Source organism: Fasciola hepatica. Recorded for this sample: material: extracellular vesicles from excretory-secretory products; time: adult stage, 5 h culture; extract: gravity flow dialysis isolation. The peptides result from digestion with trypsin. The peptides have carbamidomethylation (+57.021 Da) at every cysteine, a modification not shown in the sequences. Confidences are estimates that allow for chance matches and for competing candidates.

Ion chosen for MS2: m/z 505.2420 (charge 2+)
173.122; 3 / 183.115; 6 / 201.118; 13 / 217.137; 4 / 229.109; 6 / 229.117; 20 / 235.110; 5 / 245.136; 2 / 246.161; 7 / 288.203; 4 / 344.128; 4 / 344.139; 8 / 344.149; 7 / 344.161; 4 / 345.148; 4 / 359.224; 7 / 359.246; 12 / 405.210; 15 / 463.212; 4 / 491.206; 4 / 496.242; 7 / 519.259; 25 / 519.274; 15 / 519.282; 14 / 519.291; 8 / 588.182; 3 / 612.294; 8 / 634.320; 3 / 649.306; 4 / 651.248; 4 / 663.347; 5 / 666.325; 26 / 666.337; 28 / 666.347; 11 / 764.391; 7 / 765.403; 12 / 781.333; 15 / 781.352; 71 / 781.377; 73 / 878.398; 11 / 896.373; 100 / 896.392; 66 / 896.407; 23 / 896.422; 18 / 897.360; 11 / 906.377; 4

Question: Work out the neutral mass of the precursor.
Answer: Neutral mass: 1008.469 Da; formula: (m/z − 1.00728) × 2.

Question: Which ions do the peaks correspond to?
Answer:
229.12  b(2)
246.16  y(2)
344.15  b(3)
359.25  y(3)
491.21  b(4)
496.24  precursor-H2O++
519.27  y(4)
649.31  y(5)-NH3
651.25  b(5)
666.34  y(5)
781.38  y(6)
878.40  y(7)-H2O
896.39  y(7)

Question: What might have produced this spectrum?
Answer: IDDFCLAR (99%)

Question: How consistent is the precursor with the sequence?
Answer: Referenced to the computed m/z of 505.2422, the error is -0.4 ppm.